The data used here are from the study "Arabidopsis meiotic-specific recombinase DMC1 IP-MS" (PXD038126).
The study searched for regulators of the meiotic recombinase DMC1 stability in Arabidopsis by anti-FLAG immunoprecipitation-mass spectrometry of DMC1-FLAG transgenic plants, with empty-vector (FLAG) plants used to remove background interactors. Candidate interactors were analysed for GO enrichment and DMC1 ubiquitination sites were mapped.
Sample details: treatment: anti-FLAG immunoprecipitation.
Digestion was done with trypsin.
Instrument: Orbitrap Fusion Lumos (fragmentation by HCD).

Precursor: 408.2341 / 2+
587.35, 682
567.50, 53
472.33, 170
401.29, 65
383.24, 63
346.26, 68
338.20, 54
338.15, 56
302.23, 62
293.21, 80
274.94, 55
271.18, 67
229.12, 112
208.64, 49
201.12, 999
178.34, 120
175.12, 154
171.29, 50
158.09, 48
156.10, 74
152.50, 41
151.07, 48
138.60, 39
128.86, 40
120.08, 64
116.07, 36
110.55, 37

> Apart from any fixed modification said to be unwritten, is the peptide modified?
No modification to report.

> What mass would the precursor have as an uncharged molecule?
Result 814.454 Da; calc: (m/z − 1.00728) × 2.

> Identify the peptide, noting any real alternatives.
* DIDAILR | very likely, 90%

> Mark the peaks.
201.12: a2+ | 587.35: y5+ | 472.33: y4+ | 175.12: y1+ | 229.12: b2+ | 271.18: y2-NH3+ | 401.29: y3+ | 158.09: y1-NH3+